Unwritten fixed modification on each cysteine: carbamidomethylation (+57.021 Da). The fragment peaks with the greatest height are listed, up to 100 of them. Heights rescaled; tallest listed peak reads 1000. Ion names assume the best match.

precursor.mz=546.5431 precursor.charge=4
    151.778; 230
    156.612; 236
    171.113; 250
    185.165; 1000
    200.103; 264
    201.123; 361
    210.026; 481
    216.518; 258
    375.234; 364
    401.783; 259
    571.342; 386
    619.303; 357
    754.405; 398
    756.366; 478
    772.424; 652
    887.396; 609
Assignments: {"772.424": "b(7)", "887.396": "y(7)", "756.366": "y(6)", "754.405": "b(7)-H2O", "571.342": "b(5)", "375.234": "y(3)", "201.123": "internal-SL", "619.303": "y(5)", "200.103": "internal-AQ", "171.113": "internal-VA"}
Rank 1: KIDTLNSLLVAQMHEDLSR 0.90
Mods: none | Molecular formula: C93H159N27O31S | Monoisotopic mass: 2182.1416 Da | Matched intensity: 63% | Bond coverage: 6 of 18 | From protein: SET domain-containing protein (LtaPh_2200400, A0A640KHD7) | Taxon: Leishmania tarentolae | Neutral mass: 2182.143 Da

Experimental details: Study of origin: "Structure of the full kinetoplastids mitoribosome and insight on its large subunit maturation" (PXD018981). Species listed for the study: Leishmania tarentolae and Trypanosoma cruzi cruzi. Digestion: trypsin. Run on Q Exactive, fragmented with HCD.